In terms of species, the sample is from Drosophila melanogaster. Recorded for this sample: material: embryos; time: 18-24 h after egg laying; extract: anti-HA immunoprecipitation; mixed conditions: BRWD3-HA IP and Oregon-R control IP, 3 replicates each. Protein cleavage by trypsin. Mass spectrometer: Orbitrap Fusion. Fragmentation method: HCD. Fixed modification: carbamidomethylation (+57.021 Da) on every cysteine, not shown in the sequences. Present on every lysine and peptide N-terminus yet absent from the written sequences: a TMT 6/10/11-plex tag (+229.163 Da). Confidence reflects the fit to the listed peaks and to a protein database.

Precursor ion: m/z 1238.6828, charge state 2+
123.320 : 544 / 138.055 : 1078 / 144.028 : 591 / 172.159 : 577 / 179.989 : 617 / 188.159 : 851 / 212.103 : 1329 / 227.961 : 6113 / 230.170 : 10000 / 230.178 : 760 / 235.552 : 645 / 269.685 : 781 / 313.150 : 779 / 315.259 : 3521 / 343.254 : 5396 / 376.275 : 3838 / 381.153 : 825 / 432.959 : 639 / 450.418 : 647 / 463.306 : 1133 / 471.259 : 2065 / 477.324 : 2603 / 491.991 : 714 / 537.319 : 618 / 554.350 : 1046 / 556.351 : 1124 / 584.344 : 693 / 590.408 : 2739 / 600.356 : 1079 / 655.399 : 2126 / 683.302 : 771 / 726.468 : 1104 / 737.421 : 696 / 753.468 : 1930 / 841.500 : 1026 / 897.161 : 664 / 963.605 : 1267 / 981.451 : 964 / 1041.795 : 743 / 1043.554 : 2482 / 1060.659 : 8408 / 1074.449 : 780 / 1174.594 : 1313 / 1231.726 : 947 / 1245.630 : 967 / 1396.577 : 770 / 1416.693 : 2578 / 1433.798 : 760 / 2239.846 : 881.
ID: LPNTVSSDMAGNPPLYITK
Posterior probability: 99%
Alternative assignments: none
Elemental formula: C105[13C]8H184N24[15N]2O33S; Calculated monoisotopic mass: 2475.3449 Da; Precursor error: +2.5 ppm; Matched intensity: 69%; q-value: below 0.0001; Protein: Fasciclin-1 (Fas1, P10674); Protein positions: 89-107; Species: Drosophila melanogaster; Residues the ladder does not order: P2-N3, V5-S6, S7-D8, G11-N12, P14-L15
Peak labels: internal-PN at 212.103 | intact tag at 230.170 | internal-PNT at 313.150 | a1 at 315.259 | b1 at 343.254 | y1 at 376.275 | internal-PPLY at 471.259 | y2 at 477.324 | b3-NH3 at 537.319 | b3 at 554.350 | internal-PPLYI at 584.344 | y3 at 590.408 | b4 at 655.399 | y4 at 753.468 | b6 at 841.500 | y6 at 963.605 | b8 at 1043.554 | y7 at 1060.659 | b9 at 1174.594 | y9 at 1231.726 | b10 at 1245.630 | b12 at 1416.693 | y11 at 1433.798